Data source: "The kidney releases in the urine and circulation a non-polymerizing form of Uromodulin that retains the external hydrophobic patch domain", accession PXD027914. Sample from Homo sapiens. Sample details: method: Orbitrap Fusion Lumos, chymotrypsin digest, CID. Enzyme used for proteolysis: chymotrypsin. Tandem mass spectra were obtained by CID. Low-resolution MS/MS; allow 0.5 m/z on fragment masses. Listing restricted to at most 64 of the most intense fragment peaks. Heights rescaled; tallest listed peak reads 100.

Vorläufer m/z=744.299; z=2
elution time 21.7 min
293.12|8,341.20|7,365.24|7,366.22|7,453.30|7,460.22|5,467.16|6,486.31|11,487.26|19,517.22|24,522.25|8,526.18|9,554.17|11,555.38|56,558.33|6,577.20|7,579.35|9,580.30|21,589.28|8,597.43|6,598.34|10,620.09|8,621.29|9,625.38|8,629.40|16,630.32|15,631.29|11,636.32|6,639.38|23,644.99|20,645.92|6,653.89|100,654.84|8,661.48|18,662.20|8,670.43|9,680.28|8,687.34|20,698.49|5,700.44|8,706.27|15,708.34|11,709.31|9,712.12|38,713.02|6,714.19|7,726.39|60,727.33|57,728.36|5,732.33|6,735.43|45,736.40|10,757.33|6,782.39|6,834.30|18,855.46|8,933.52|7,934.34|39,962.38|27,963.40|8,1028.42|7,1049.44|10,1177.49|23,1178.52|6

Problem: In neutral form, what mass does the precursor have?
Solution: The calculation (m/z − 1.00728) × 2 returns 1486.583 Da.

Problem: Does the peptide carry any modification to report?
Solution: Yes, modified as follows: carbamidomethylation on C2.

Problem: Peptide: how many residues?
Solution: 11 residues in total.

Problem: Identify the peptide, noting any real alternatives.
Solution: RC[+57.0215]EMEQQSQEY, confident

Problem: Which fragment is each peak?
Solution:
y2-H2O 293.12
y4 526.18
b4 577.20
y5-H2O 636.32
b10(2+) 653.89
b5 706.27
prec-H2O(2+) 735.43
y6 782.39
b6 834.30
b7 962.38
b7 isotope 963.40
b8 1049.44
b9 1177.49
b9 isotope 1178.52

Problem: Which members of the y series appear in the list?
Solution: y4 and y6.

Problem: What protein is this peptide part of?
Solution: Keratin, type I cytoskeletal 16 (KRT16, P08779), residues 390 to 400.

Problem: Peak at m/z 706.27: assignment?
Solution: The peak at m/z 706.27 belongs to b5, i.e. the first 5 residues (RCEME), charge 1+.

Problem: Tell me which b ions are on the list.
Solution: b4, b5, b6, b7, b8, b9 and b10.